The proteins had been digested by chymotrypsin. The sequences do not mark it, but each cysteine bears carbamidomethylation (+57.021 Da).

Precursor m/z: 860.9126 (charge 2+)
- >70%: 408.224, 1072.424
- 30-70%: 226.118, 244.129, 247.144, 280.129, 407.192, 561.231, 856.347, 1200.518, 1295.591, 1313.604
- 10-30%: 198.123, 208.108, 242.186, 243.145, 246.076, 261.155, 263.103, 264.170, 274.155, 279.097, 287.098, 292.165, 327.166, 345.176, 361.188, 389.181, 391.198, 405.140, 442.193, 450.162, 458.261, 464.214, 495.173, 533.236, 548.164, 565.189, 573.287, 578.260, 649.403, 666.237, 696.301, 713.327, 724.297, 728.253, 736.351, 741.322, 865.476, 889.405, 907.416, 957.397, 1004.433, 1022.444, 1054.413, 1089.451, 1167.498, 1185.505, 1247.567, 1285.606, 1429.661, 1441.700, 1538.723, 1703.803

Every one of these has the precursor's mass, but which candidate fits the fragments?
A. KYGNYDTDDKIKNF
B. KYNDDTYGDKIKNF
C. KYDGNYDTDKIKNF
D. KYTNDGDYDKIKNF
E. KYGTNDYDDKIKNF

It is C, KYDGNYDTDKIKNF.

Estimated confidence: near certain, 99%
Fragment annotation: 280.129 is y2 | 408.224 is y3 | 649.403 is y5 | 865.476 is y7 | 1429.661 is y12 | 292.165 is b2 | 407.192 is b3 | 464.214 is b4 | 578.260 is b5 | 741.322 is b6 | 856.347 is b7 | 957.397 is b8 | 1072.424 is b9 | 1200.518 is b10 | 1313.604 is b11 | 1441.700 is b12 | 263.103 is y2-NH3 | 391.198 is y3-NH3 | 274.155 is b2-H2O | 389.181 is b3-H2O | 561.231 is b5-NH3 | 724.297 is b6-NH3 | 1054.413 is b9-H2O | 1295.591 is b11-H2O | 1538.723 is b13-NH3 | 264.170 is a2 | 713.327 is a6 | 1285.606 is a11 | 242.186 is int KI | 243.145 is int KN | 244.129 is int DK | 279.097 is int YD | 287.098 is int DGN | 327.166 is int TDK-H2O | 345.176 is int TDK | 450.162 is int YDGN | 458.261 is int TDKI | 495.173 is int YDTD